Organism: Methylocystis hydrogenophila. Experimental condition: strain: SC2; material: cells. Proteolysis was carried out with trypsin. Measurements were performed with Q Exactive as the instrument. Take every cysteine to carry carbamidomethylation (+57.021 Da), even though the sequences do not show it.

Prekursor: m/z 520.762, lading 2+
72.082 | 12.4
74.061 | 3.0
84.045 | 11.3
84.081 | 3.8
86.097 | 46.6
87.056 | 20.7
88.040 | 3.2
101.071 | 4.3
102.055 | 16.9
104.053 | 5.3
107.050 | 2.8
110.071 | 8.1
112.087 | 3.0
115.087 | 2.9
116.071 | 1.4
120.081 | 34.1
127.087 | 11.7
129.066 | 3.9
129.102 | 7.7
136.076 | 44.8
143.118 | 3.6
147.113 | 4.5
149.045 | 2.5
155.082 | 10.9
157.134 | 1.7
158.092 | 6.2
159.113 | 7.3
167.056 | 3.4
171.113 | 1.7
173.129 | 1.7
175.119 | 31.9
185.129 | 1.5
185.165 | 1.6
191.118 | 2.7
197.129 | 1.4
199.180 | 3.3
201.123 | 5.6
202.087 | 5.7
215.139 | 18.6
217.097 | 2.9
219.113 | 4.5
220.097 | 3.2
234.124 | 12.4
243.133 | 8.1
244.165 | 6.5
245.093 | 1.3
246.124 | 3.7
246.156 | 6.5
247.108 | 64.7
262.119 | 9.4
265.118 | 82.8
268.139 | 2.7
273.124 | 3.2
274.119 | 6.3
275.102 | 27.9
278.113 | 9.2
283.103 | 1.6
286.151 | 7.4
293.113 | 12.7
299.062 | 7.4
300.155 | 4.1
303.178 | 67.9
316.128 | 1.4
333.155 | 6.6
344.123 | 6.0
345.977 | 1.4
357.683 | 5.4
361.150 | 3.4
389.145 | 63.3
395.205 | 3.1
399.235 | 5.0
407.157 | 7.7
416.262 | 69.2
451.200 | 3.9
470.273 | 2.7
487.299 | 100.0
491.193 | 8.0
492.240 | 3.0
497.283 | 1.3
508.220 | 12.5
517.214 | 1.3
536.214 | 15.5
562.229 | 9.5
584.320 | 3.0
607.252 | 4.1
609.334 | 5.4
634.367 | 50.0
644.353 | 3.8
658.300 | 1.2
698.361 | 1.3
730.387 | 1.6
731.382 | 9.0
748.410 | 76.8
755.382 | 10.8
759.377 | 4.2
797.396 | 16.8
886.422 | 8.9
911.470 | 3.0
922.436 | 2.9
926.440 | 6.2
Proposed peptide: EYNFALGAR
P(correct): 0.99
Modifications: none
Chemical formula: C47H69N13O14
Theoretical neutral mass: 1039.5087 Da
Share of listed intensity explained: 71%
Bond coverage: 8 of 8
Observed mass: 1039.509 Da
Assignments: 84.05 -> imm E-H2O | 86.10 -> imm L/I | 87.06 -> imm N | 101.07 -> int. GA-CO | 102.06 -> a1 | 112.09 -> imm R-NH3 | 120.08 -> imm F | 129.07 -> int. GA | 136.08 -> imm Y | 143.12 -> int. LG-CO | 157.13 -> int. AL-CO | 158.09 -> y1-NH3 | 171.11 -> int. LG | 175.12 -> y1 | 185.13 -> int. AL | 191.12 -> int. FA-CO | 219.11 -> int. FA | 234.12 -> int. NF-CO | 246.16 -> y2 | 262.12 -> int. NF | 265.12 -> a2 | 275.10 -> b2-H2O | 278.11 -> int. YN | 286.15 -> y3-NH3 | 293.11 -> b2 | 303.18 -> y3 | 333.16 -> int. NFA | 389.15 -> b3-H2O | 399.24 -> y4-NH3 | 407.16 -> b3 | 416.26 -> y4 | 470.27 -> y5-NH3 | 487.30 -> y5 | 536.21 -> b4-H2O | 607.25 -> b5-H2O | 634.37 -> y6 | 731.38 -> y7-NH3 | 748.41 -> y7 | 911.47 -> y8